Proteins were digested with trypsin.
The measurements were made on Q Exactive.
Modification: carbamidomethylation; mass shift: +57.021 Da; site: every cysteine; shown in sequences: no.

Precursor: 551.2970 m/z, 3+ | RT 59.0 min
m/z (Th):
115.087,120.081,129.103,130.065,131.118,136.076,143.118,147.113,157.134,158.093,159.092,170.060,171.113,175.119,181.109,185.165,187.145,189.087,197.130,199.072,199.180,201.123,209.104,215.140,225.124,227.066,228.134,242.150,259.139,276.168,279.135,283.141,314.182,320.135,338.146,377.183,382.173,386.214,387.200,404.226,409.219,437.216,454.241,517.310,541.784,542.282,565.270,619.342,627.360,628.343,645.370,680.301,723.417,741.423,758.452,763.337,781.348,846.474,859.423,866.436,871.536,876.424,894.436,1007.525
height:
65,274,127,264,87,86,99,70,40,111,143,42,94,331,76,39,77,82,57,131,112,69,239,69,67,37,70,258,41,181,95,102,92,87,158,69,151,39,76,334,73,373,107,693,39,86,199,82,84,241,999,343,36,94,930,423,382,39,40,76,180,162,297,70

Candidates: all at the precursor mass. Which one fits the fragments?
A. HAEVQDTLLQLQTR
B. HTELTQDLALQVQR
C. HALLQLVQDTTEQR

Option A, HAEVQDTLLQLQTR.

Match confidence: 0.99
Peak identities:
175.119  y1
276.168  y2
404.226  y3
517.310  y4
645.370  y5
758.452  y6
871.536  y7
209.104  b2
338.146  b3
437.216  b4
565.270  b5
283.141  b5++
680.301  b6
781.348  b7
894.436  b8
1007.525  b9
158.093  y1-NH3
259.139  y2-NH3
386.214  y3-H2O
387.200  y3-NH3
627.360  y5-H2O
628.343  y5-NH3
314.182  y5-H2O++
741.423  y6-NH3
320.135  b3-H2O
763.337  b7-H2O
382.173  b7-H2O++
876.424  b8-H2O
181.109  a2
409.219  a4
866.436  a8
187.145  int TL-CO
197.130  int TL-H2O
215.140  int TL
228.134  int VQ
242.150  int LQ